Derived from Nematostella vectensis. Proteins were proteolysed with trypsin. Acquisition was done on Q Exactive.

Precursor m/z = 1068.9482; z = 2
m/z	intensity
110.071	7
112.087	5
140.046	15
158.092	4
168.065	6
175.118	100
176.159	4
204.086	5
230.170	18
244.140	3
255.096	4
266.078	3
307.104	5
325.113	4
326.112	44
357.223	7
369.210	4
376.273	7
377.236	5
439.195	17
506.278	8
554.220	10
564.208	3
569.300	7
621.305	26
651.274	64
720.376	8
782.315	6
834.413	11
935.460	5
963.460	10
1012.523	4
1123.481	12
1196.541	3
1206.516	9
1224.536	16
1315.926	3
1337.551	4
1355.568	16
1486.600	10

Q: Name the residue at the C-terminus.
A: Arginine [R].

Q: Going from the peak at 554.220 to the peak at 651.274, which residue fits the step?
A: Peak-to-peak difference 97.054; matches proline (P), residue mass 97.053.

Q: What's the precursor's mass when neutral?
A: Computed: 2135.882 Da. Method: (m/z − 1.00728) × 2.

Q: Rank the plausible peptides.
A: [TMT6plex]-FEDVNEC[Carbamidomethyl]TMMPDLC[Trioxidation]R, probability 90%

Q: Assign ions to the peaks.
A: 112.087 = immonium R-NH3, 158.092 = y1-NH3, 175.118 = y1, 230.170 = intact tag, 326.112 = y2, 377.236 = b1, 439.195 = y3, 506.278 = b2, 554.220 = y4, 621.305 = b3, 651.274 = y5, 720.376 = b4, 782.315 = y6, 834.413 = b5, 935.460 = a6, 963.460 = b6, 1123.481 = b7, 1196.541 = a8, 1206.516 = b8-H2O, 1224.536 = b8, 1337.551 = b9-H2O, 1355.568 = b9, 1486.600 = b10